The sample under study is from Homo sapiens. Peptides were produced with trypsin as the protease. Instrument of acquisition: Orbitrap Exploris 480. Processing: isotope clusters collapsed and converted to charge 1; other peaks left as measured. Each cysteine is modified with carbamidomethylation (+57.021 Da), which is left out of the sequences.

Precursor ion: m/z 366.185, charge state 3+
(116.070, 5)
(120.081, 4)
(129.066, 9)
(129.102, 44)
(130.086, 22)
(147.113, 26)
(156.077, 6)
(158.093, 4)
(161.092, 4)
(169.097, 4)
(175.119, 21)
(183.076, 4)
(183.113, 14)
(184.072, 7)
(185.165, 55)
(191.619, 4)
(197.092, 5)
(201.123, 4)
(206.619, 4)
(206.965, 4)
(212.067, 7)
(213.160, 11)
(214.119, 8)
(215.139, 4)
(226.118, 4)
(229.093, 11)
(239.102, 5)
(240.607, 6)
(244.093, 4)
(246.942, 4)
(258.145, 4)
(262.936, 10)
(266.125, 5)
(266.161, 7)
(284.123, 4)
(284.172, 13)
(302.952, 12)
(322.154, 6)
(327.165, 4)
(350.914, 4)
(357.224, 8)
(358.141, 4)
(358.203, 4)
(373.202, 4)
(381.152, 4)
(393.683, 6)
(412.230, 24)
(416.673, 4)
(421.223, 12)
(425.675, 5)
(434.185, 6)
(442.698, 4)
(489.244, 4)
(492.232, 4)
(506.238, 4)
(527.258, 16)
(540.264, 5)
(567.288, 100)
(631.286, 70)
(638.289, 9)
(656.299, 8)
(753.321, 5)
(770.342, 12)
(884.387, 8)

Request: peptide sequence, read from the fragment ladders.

The 3+ precursor at m/z 366.185 corresponds to a neutral mass of 1095.533 Da.

Reading from the C-terminal end, the y series starts at water plus a proton (19.018):
y1 147.113: +128.095 = K
y2 284.172: +137.059 = H
y ion 412.230: +128.058 = maybe Q, or A + G; order not shown
y ion 527.258: +115.028 = D
y ion 656.299: +129.041 = E
y ion 770.342: +114.043 = N
y ion 884.387: +114.045 = N
MH+ minus the last y ion: 212.15 = maybe L/I + V; order not shown

Partial sequence: [212.15 Da]NNED[128.058 Da]HK.

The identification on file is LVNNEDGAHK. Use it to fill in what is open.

212.15 = LV (calculated 212.152)
128.058 = GA (calculated 128.059)
Total: 1095.531 Da calculated, 1095.533 Da from the precursor.

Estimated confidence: high
Assigned peaks: 129.10 y1-H2O; 130.09 y1-NH3; 147.11 y1; 185.17 a2; 206.62 y4++; 213.16 b2; 244.09 int. DGA; 266.13 int. GAH; 266.16 y2-H2O; 284.17 y2; 381.15 int. DGAH; 412.23 y4; 434.19 y8-NH3++; 442.70 y8++; 492.23 y9++; 527.26 y5; 638.29 y6-H2O; 656.30 y6; 753.32 y7-NH3; 770.34 y7; 884.39 y8